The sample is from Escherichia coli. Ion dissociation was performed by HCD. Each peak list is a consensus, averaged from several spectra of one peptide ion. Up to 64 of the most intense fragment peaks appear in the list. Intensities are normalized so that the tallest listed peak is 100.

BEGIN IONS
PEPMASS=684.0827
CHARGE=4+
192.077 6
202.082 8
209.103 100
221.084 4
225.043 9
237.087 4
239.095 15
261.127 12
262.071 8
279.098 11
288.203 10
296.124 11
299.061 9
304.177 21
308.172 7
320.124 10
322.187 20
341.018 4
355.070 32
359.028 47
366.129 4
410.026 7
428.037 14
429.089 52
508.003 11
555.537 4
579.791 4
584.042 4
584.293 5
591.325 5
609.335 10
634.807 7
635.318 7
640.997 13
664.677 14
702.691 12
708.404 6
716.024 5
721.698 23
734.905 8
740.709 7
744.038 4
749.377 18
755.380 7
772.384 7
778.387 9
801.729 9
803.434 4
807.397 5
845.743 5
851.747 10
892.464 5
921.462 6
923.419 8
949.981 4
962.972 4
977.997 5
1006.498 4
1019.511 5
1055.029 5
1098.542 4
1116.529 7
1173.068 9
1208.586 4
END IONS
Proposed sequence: HAISTVVPSRPVSHHSNNAGGGTSSNY
Chance of being right: 0.99
Alternative assignments: none close
Chemical formula: C114H177N39O40; Calculated mass: 2732.3015 Da; Intensity explained: 38%; From protein: RNA-binding protein Hfq (hfq, P0A6X3); Organism: Escherichia coli
Peaks accounted for: y2 296.124 | b2 209.103 | b3 322.187 | b6 609.335 | b7 708.404 | b14++ 734.905 | b15++ 803.434 | b18+++ 640.997 | b19+++ 664.677 | b21+++ 702.691 | b22+++ 721.698 | b23+++ 755.380 | y2-NH3 279.098 | y3-NH3 366.129 | b3-H2O 304.177 | b6-H2O 591.325